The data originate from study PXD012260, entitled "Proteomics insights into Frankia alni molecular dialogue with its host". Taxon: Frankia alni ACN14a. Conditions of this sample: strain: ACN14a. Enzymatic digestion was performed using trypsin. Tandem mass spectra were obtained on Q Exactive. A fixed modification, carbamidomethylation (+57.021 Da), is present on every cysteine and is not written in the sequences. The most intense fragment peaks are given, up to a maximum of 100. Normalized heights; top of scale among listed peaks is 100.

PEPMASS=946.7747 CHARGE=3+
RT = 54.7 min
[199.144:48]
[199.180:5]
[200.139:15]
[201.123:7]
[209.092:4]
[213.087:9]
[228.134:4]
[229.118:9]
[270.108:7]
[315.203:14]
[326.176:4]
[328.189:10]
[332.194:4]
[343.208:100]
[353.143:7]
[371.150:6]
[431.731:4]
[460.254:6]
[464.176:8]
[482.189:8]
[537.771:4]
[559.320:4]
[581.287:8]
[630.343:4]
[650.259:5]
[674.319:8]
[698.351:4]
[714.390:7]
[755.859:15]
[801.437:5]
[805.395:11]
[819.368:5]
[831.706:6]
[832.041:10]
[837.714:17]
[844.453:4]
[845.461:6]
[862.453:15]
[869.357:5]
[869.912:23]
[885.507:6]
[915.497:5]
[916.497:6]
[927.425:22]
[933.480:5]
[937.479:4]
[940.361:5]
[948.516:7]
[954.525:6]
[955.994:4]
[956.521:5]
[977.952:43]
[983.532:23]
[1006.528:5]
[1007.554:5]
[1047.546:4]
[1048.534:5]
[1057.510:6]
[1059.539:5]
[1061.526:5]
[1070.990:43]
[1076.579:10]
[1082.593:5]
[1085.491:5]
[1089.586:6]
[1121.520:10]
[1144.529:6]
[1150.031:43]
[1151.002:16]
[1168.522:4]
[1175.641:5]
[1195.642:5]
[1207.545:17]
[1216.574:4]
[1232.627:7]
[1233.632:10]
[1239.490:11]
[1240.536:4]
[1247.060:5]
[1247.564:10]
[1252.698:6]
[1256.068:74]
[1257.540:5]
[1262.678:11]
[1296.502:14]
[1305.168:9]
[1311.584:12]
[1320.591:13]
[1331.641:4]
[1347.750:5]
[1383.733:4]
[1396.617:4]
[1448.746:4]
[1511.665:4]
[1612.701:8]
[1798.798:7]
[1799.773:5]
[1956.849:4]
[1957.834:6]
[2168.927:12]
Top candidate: VVEPDGTWTDEVYWSPDFTRDPAR
Estimated probability: 99%
Close rivals: none found
Modified residues: none
Elemental formula: C128H180N32O42
Theoretical neutral mass: 2837.2933 Da
Share of listed intensity explained: 57%
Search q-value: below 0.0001
Source protein: asparagine synthase (glutamine-hydrolyzing) (FRAAL4488, Q0RHA1)
Protein positions: 183-206
Species: Frankia alni
Explained peaks: b2 199.14, VE-CO internal 201.12, PD internal 213.09, VE internal 229.12, PDG internal 270.11, b3 328.19, y3 343.21, y7(2+) 431.73, y9(2+) 537.77, y10(2+) 581.29, y11(2+) 674.32, y6-NH3 698.35, y12(2+) 755.86, y13(2+) 805.40, y21(3+) 837.71, y7-H2O 844.45, y7 862.45, y14(2+) 869.91, y15(2+) 927.43, y16(2+) 977.95, y9-NH3 1057.51, y17(2+) 1070.99, y18(2+) 1121.52, y10-NH3 1144.53, y19(2+) 1150.03, y20(2+) 1207.55, y21-H2O(2+) 1247.06, y21-NH3(2+) 1247.56, y21(2+) 1256.07, y22-H2O(2+) 1311.58, y22(2+) 1320.59